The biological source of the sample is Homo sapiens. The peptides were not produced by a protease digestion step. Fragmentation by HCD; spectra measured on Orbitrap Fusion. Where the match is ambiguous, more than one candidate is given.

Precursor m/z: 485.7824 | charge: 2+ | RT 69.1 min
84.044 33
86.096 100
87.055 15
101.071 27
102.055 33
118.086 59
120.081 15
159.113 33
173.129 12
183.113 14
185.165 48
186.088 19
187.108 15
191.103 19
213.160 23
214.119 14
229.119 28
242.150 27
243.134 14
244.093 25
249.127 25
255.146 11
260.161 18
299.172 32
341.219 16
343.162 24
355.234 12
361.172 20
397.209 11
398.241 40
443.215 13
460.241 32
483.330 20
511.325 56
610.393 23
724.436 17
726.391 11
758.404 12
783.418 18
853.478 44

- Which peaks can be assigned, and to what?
  - 118.086: y1
- 361.172: y3
- 460.241: y4
- 758.404: y7
- 213.160: b2
- 341.219: b3
- 398.241: b4
- 511.325: b5
- 610.393: b6
- 724.436: b7
- 853.478: b8
- 229.119: y2-H2O
- 343.162: y3-H2O
- 443.215: y4-NH3
- 185.165: a2
- 483.330: a5
- 186.088: int(QG)
- 214.119: int(VN)
- 242.150: int(IQ)
- 244.093: int(NE)
- 299.172: int(IQG)
- 84.044: immonium E-H2O
- 86.096: immonium L/I
- 87.055: immonium N
- 101.071: immonium Q
- 102.055: immonium E

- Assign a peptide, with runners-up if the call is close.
  1. VIQGIVNEV (high, 99%)

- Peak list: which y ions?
  y1, y3, y4 and y7.

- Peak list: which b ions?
  b2, b3, b4, b5, b6, b7 and b8.

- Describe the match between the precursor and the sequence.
  Using the theoretical m/z of 485.7820, one obtains an error of +0.8 ppm.

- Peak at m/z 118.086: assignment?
  It is y1 at m/z 118.086: the last residue (V), charge 1+.